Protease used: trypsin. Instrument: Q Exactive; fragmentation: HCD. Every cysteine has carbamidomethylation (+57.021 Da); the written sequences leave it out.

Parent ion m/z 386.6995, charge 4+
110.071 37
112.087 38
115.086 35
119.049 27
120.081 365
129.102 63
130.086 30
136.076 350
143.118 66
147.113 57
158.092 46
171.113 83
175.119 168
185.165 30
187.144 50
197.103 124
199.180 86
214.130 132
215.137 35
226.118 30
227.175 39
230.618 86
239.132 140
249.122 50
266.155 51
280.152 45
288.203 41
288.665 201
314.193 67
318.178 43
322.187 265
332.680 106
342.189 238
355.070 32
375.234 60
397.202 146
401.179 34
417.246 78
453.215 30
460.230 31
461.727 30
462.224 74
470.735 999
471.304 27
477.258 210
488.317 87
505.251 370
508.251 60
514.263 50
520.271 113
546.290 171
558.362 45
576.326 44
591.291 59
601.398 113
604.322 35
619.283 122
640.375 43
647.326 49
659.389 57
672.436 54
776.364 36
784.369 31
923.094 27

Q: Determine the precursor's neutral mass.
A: From (m/z − 1.00728) × 4 we get 1542.769 Da.

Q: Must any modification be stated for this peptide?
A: No modification to report.

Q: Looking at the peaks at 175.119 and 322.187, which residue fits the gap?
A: Measured gap 147.068 versus residue mass 147.068: a match to phenylalanine (F).

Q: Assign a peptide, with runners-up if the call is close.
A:
1) GRQYVFERGEFR (almost certain, 99%)

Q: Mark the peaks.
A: 470.74 (y7^2); 505.25 (b4); 120.08 (immonium F); 136.08 (immonium Y); 322.19 (y2); 342.19 (b3); 477.26 (a4); 175.12 (y1); 397.20 (y6^2); 214.13 (b2); 197.10 (b2-NH3); 520.27 (y8^2); 332.68 (y5^2); 462.22 (y7-NH3^2); 314.19 (a3); 508.25 (y4); 647.33 (y5-NH3); 158.09 (y1-NH3); 576.33 (a5); 112.09 (immonium R-NH3); 776.36 (y6-NH3); 604.32 (b5); 461.73 (y7-H2O^2); 226.12 (y3^2)

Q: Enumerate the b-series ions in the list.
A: b2, b3, b4 and b5.

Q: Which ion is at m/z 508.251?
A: You are looking at y4 at m/z 508.251, which corresponds to the last 4 residues (GEFR), charge 1+.